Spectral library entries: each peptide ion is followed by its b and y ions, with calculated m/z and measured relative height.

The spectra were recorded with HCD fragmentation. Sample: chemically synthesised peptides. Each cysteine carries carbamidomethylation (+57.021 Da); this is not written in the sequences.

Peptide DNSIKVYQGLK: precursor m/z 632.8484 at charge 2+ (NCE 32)
147.113 = 0.53 <y1> / 230.077 = 0.59 <b2> / 260.197 = 0.10 <y2> / 317.109 = 0.58 <b3> / 317.218 = 0.32 <y3> / 418.255 = 0.16 <y7^2+> / 430.193 = 0.10 <b4> / 445.277 = 0.13 <y4> / 474.797 = 0.08 <y8^2+> / 518.313 = 0.32 <y9^2+>
558.288 = 0.06 <b5> / 575.335 = 0.36 <y10^2+> / 608.340 = 0.60 <y5> / 657.357 = 0.18 <b6> / 707.409 = 0.82 <y6> / 820.420 = 0.04 <b7> / 835.504 = 1.00 <y7> / 948.588 = 0.22 <y8> / 1005.500 = 0.12 <b9> / 1035.620 = 0.16 <y9>
1118.584 = 0.05 <b10>

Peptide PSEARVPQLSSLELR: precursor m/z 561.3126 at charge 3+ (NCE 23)
175.119 = 0.02 <y1> / 185.092 = 0.19 <b2> / 288.203 = 0.18 <y2> / 314.135 = 0.05 <b3> / 320.674 = 0.05 <b6^2+> / 352.701 = 0.03 <y6^2+> / 369.201 = 0.02 <b7^2+> / 385.172 = 0.01 <b4> / 409.243 = 0.03 <y7^2+> / 417.246 = 0.05 <y3>
433.230 = 0.34 <b8^2+> / 489.772 = 0.37 <b9^2+> / 521.798 = 0.13 <y9^2+> / 530.330 = 0.06 <y4> / 533.288 = 0.19 <b10^2+> / 541.273 = 0.03 <b5> / 571.332 = 0.02 <y10^2+> / 576.804 = 0.05 <b11^2+> / 617.362 = 0.18 <y5> / 633.346 = 0.04 <b12^2+>
640.341 = 0.07 <b6> / 649.383 = 0.04 <y11^2+> / 684.902 = 0.21 <y12^2+> / 697.867 = 0.17 <b13^2+> / 704.394 = 0.30 <y6> / 749.423 = 0.63 <y13^2+> / 754.409 = 0.01 <b14^2+> / 792.939 = 1.00 <y14^2+> / 817.478 = 0.12 <y7> / 865.453 = 0.06 <b8>
945.536 = 0.02 <y8> / 978.537 = 0.03 <b9> / 1042.589 = 0.02 <y9>

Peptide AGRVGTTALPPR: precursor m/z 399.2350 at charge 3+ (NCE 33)
175.119 = 0.39 <y1> / 185.116 = 0.12 <y3^2+> / 272.172 = 0.17 <y2> / 285.167 = 0.05 <b3> / 369.224 = 1.00 <y3> / 441.257 = 0.04 <b5> / 482.309 = 0.23 <y4> / 542.305 = 0.06 <b6> / 553.346 = 0.15 <y5> / 643.352 = 0.17 <b7>
654.393 = 0.02 <y6> / 714.389 = 0.40 <b8>

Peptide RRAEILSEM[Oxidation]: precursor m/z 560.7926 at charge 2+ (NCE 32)
166.053 = 0.65 <y1> / 257.148 = 0.18 <b4^2+> / 295.096 = 0.05 <y2> / 313.210 = 0.05 <b2> / 313.690 = 0.08 <b5^2+> / 370.232 = 0.28 <b6^2+> / 382.128 = 0.12 <y3> / 384.247 = 0.05 <b3> / 413.748 = 0.20 <b7^2+> / 478.270 = 1.00 <b8^2+>
495.212 = 0.05 <y4> / 513.289 = 0.09 <b4> / 626.373 = 0.04 <b5> / 739.457 = 0.08 <b6> / 955.532 = 0.10 <b8>